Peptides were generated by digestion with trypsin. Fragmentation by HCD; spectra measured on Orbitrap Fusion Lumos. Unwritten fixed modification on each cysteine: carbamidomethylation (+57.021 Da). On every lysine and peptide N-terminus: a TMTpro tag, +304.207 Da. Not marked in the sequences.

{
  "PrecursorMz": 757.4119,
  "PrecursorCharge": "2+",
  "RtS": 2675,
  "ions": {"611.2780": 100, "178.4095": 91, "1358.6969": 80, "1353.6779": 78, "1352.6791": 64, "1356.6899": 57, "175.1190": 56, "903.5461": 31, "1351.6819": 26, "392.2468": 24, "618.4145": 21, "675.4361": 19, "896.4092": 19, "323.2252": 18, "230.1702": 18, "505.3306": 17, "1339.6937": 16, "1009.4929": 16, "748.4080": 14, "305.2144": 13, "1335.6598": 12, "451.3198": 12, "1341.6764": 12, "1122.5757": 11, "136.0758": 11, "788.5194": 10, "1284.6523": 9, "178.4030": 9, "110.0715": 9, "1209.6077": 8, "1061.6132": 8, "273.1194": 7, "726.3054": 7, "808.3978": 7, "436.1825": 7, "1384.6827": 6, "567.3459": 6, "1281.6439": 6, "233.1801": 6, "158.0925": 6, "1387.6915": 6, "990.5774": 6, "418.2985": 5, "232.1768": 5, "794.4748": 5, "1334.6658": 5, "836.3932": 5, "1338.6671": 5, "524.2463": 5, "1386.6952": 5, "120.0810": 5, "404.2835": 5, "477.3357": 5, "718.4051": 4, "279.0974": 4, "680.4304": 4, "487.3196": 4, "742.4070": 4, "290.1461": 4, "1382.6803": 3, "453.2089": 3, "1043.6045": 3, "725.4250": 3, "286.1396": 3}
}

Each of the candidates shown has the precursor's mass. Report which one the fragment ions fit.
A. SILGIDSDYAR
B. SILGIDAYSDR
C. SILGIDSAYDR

C = SILGIDSAYDR.

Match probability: 0.99
Assignments:
136.0758 Y immonium
158.0925 y1-NH3+
175.1190 y1+
273.1194 y2-NH3+
279.0974 int YD
286.1396 int GID
290.1461 y2+
305.2144 cleaved tag
392.2468 b1+
436.1825 y3-NH3+
453.2089 y3+
477.3357 a2+
487.3196 b2-H2O+
505.3306 b2+
524.2463 y4+
611.2780 y5+
618.4145 b3+
675.4361 b4+
726.3054 y6+
748.4080 p-H2O++
788.5194 b5+
896.4092 y8+
903.5461 b6+
990.5774 b7+
1009.4929 y9+
1043.6045 b8-H2O+
1061.6132 b8+
1122.5757 y10+
1339.6937 b10+